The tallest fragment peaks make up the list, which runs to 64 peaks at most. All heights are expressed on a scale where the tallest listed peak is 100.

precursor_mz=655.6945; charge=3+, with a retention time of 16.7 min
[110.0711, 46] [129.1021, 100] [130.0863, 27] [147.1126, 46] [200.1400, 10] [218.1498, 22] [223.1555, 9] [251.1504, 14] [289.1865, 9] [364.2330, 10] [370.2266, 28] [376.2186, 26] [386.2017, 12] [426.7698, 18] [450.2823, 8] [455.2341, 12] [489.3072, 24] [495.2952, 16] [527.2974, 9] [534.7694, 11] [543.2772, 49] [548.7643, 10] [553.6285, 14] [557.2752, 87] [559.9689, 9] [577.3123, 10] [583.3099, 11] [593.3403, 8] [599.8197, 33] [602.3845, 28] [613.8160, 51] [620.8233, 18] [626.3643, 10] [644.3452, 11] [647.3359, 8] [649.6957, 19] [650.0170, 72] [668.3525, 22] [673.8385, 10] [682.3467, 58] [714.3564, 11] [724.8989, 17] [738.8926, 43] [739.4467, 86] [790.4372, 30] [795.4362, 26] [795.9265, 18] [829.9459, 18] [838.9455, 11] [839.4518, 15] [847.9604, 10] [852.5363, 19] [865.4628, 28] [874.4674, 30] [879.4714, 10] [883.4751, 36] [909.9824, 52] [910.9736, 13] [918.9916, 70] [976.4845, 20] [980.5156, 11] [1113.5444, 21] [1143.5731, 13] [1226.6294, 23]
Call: KAADGRDVYHIHIISAAK
Probability correct: 99%
Also possible: none
Mods: none | Theoretical neutral mass: 1964.0592 Da | Precursor error: +1.3 ppm | Bond coverage: 14 of 17 | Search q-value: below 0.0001 | Taxon: Akkermansia muciniphila | Measured neutral mass: 1964.062 Da | Residues whose order the peaks leave open: G5-D7, V8-Y9
Assigned peaks: y1-H2O at 129.1021, b10²⁺ at 557.2752, y7 at 739.4467, parent-NH3³⁺ at 650.0170, y17²⁺ at 918.9916, b12²⁺ at 682.3467, b17²⁺ at 909.9824, b11²⁺ at 613.8160, y1 at 147.1126, Imm-H at 110.0711, b13²⁺ at 738.8926, y16²⁺ at 883.4751, b16²⁺ at 874.4674, y14²⁺ at 790.4372, y6 at 602.3845, b16-H2O²⁺ at 865.4628, y7²⁺ at 370.2266, y1-NH3 at 130.0863, y4 at 376.2186, b14²⁺ at 795.4362, y5 at 489.3072, b11 at 1226.6294, y2 at 218.1498, b10 at 1113.5444, b9 at 976.4845, parent-H2O³⁺ at 649.6957, y8 at 852.5363, b15-H2O²⁺ at 829.9459, y8²⁺ at 426.7698, y9²⁺ at 495.2952, b15²⁺+i at 839.4518, internal HI at 251.1504, b4 at 386.2017, b15²⁺ at 838.9455, b7 at 714.3564, b12-NH3²⁺ at 673.8385, y15²⁺ at 847.9604, y11²⁺ at 626.3643, internal IHI at 364.2330, b10-NH3²⁺ at 548.7643, b2 at 200.1400, y3 at 289.1865, internal HI-CO at 223.1555
Apparently also in the isolation window: APYTTNVDFRK, charge 2, m/z 656.34; its peaks: y3 at 450.2823, y7 at 879.4714, y8 at 980.5156, y9 at 1143.5731

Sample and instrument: This sample is of Akkermansia muciniphila ATCC BAA-835 origin. Protein cleavage by trypsin. The peptide ions were fragmented by HCD; the mass spectrometer was Orbitrap Exploris 480.